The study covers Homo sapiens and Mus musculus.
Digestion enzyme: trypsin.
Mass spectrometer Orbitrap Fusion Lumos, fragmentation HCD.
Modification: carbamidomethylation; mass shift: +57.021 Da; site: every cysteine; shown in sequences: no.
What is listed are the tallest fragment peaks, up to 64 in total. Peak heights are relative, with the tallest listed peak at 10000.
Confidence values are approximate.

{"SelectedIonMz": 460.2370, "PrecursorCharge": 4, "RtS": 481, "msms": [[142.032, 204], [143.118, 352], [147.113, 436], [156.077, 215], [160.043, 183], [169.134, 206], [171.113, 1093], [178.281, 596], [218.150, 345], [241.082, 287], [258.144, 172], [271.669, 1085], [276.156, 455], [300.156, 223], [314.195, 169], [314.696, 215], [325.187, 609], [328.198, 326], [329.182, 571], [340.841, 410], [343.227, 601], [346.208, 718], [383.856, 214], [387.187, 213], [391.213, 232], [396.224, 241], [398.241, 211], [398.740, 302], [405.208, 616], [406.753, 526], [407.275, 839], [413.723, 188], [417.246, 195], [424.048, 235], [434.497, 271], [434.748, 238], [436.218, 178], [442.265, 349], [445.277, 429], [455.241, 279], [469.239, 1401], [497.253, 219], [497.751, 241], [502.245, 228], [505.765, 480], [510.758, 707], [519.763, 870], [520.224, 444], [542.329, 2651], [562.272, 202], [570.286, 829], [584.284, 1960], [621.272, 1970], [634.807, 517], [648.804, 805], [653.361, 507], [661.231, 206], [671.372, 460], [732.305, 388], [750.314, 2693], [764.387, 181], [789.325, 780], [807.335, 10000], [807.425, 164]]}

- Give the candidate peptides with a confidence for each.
  SRNRHSAQTEEPVQAK
P(correct): 99%

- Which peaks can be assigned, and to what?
  147.113 (y1+) | 218.150 (y2+) | 271.669 (y5++) | 325.187 (internal PVQ) | 328.198 (y3-H2O+) | 329.182 (y3-NH3+) | 346.208 (y3+) | 396.224 (internal PVQA) | 405.208 (b7++) | 445.277 (y4+) | 469.239 (b8++) | 497.253 (b4-NH3+) | 510.758 (b9-H2O++) | 519.763 (b9++) | 542.329 (y5+) | 584.284 (b10++) | 648.804 (b11++) | 653.361 (y6-H2O+) | 671.372 (y6+)